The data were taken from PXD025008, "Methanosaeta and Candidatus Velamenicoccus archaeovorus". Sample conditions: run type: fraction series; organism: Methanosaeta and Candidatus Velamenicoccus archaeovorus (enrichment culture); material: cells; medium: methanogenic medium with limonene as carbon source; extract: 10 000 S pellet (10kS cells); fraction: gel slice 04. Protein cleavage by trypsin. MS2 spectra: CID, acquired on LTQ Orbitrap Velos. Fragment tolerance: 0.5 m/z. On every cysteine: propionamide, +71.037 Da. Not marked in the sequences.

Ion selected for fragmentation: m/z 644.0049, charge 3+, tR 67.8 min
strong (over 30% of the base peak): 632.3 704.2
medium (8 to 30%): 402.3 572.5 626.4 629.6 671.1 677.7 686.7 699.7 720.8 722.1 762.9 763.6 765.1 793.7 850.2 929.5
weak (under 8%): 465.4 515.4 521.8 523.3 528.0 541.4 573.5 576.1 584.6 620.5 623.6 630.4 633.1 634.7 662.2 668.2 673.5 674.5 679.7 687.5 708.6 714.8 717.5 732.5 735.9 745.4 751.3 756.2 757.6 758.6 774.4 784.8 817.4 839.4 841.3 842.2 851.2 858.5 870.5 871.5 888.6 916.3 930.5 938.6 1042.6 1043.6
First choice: EGPQEGFLALNTTGLGLGR (confidence 0.99)
Molecular formula: C84H136N24O28; Calculated monoisotopic mass: 1928.9956 Da; Neutral mass: 1928.993 Da; Residues the ladder does not order: E1-F7, G18-R19
Peak labels:
y4	402.3
y5	515.4
b5-H2O	523.3
y6	572.5
y6 13C	573.5
b12^2	629.6
b13-H2O^2	671.1
y7	673.5
y7 13C	674.5
y14-H2O^2	686.7
b14-H2O^2	699.7
b7	745.4
b15^2	765.1
y8	774.4
b16^2	793.7
b17^2	850.2
b8	858.5
y9	888.6
b9	929.5
b9 13C	930.5
b10	1042.6
b10 13C	1043.6